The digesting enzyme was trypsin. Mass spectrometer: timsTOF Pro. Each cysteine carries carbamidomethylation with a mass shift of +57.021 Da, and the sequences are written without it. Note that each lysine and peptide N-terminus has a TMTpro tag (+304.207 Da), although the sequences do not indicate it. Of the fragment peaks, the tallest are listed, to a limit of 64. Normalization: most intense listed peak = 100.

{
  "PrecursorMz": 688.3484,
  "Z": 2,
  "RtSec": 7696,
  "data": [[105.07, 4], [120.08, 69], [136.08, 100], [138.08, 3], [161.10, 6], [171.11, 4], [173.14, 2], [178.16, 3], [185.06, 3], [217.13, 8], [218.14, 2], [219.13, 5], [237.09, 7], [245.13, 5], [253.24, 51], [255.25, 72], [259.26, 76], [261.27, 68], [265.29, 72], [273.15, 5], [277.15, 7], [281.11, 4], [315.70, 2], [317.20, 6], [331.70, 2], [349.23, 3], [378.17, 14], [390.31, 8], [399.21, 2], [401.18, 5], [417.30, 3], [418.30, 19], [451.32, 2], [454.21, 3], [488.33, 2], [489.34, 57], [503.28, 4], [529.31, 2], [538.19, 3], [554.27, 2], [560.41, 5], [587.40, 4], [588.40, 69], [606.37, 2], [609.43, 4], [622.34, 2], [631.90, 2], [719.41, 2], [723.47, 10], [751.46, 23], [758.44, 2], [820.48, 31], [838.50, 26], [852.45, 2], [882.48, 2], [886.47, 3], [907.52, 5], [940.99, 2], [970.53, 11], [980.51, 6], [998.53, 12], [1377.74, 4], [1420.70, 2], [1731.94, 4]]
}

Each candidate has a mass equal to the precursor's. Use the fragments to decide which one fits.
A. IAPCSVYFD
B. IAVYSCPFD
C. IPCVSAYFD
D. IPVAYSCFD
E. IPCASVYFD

B, sequence IAVYSCPFD.

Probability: 0.99
Peaks accounted for:
- 120.08: imm(F)
- 136.08: imm(Y)
- 171.11: int(AV)
- 281.11: y2+
- 378.17: y3+
- 418.30: b1+
- 489.34: b2+
- 538.19: y4+
- 560.41: a3+
- 588.40: b3+
- 723.47: a4+
- 751.46: b4+
- 820.48: b5-H2O+
- 838.50: b5+
- 980.51: b6-H2O+
- 998.53: b6+